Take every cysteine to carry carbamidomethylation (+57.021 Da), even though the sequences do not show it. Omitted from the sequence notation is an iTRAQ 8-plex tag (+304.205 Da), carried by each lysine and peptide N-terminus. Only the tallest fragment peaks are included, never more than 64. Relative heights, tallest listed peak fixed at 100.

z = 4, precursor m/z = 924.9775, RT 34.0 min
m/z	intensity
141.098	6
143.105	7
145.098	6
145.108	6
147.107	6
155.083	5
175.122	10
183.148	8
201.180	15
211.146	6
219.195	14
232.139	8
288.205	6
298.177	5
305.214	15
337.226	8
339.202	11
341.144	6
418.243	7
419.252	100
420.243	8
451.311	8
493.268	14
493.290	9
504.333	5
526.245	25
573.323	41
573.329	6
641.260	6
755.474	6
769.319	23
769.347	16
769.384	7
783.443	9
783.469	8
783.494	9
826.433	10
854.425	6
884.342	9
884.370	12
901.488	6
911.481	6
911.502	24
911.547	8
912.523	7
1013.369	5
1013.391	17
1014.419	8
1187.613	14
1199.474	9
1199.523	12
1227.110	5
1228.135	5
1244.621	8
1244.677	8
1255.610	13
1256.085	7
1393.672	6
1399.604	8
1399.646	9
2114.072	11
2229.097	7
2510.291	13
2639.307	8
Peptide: NPGPLQFEGPGADAKPISLSVEDQDYMGR [99%]
Modifications: only the fixed ones
Elemental formula: C148[13C]14H254N42[15N]2O52S
Monoisotopic mass: 3695.8715 Da
Error: +2.5 ppm
Explained intensity: 45%
Bonds covered: 16 of 28
Organism: Arachis hypogaea
Residues the ladder does not order: P2-G3, P4-L5, P10-I17, S18-L19, S20-V21, Y26-M27
Assigned peaks: 175.122 is y1; 232.139 is y2; 526.245 is y4; 641.260 is y5; 769.319 is y6; 884.370 is y7; 1013.391 is y8; 1199.523 is y10; 1399.604 is y12; 1227.110 is y20++; 2510.291 is y21; 1255.610 is y21++; 2639.307 is y22; 1393.672 is y23++; 419.252 is b1; 573.329 is b3; 783.469 is b5; 1187.613 is b8; 1244.677 is b9; 298.177 is int(PIS); 339.202 is int(PLQ); 341.144 is int(EGPG)

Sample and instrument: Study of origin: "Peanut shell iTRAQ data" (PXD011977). Material from Arachis hypogaea was analysed. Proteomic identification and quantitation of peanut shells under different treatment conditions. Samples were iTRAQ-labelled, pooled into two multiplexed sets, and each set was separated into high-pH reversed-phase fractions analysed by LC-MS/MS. Conditions of this sample: run type: fraction series; material: shell; extract: high-pH reversed-phase peptide fraction; itraq channels: mixed treatment conditions. Digestion: trypsin. Instrument for these spectra: TripleTOF 5600.